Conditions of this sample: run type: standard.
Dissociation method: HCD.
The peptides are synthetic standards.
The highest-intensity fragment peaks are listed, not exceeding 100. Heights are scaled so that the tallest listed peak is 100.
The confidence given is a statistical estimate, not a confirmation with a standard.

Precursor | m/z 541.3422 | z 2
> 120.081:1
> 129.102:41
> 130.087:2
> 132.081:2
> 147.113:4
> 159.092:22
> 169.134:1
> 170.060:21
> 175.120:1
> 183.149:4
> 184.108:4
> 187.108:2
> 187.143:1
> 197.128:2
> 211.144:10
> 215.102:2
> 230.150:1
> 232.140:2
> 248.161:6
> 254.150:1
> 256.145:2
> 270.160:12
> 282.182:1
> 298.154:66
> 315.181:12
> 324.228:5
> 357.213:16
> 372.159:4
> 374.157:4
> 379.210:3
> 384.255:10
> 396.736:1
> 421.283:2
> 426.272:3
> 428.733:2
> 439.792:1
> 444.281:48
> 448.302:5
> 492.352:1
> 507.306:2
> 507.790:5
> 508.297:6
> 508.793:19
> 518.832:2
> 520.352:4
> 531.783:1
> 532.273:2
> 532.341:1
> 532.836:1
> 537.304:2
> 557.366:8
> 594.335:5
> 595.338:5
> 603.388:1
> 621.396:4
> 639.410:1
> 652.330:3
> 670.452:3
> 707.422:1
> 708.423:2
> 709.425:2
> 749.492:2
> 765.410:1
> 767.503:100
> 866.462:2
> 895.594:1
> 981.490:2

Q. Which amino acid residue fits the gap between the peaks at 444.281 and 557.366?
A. The interval measures 113.085 and matches leucine or isoleucine (L/I), residue mass 113.084.

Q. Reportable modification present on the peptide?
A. No, none.

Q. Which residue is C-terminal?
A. Lysine, symbol K.

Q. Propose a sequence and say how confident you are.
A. WKPLLPVTK
P(correct): 0.99

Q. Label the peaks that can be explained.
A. 147.113 y1; 248.161 y2; 444.281 y4; 557.366 y5; 670.452 y6; 767.503 y7; 384.255 y7^2; 895.594 y8; 448.302 y8^2; 315.181 b2; 129.102 y1-H2O; 130.087 y1-NH3; 230.150 y2-H2O; 426.272 y4-H2O; 749.492 y7-H2O; 439.792 y8-NH3^2; 298.154 b2-NH3; 507.306 b4-H2O; 508.297 b4-NH3; 532.341 precursor-H2O^2; 169.134 int. PV-CO; 183.149 int. PL-CO; 197.128 int. PV; 211.144 int. PL; 324.228 int. PLL; 421.283 int. PLLP; 520.352 int. PLLPV; 621.396 int. PLLPVT; 159.092 W immonium

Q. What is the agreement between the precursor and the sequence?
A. By calculation the m/z is 541.3421, which means an error of +0.3 ppm.

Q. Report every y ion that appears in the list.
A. y1, y2, y4, y5, y6, y7 and y8.

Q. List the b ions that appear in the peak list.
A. b2.